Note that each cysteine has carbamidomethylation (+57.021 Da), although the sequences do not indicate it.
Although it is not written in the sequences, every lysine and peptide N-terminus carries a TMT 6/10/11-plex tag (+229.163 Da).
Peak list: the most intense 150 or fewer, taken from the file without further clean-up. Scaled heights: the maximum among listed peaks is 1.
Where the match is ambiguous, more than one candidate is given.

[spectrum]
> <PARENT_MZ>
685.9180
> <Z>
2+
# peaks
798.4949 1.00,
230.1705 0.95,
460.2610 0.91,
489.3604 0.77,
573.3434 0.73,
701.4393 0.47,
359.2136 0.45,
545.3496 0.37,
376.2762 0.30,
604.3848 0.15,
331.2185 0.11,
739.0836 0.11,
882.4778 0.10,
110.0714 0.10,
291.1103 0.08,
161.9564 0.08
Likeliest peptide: ETLPPDLK (0.99)
PTMs: only the fixed ones; Calculated mass: 1369.8223 Da; Intensity explained: 95%; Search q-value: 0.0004; Protein: Tyrosine-protein kinase Fes/Fps (FES, P07332); Species: Homo sapiens; Measured neutral mass: 1369.821 Da; Order not shown by the fragments: none
Interpreted peaks:
y1+ 376.28
y2+ 489.36
y3+ 604.38
y4+ 701.44
y5+ 798.49
b1+ 359.21
b2+ 460.26
b3+ 573.34
b6+ 882.48
a1+ 331.22
a3+ 545.35
intact tag 230.17

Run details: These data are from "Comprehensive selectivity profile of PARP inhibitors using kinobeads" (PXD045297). Sample species: Homo sapiens. Sample conditions: material: lysate mix of HEK293, K-562, HepG2 cells and placenta; method: kinobeads pull-down, TMT labelled. Digestion of the proteins employed trypsin.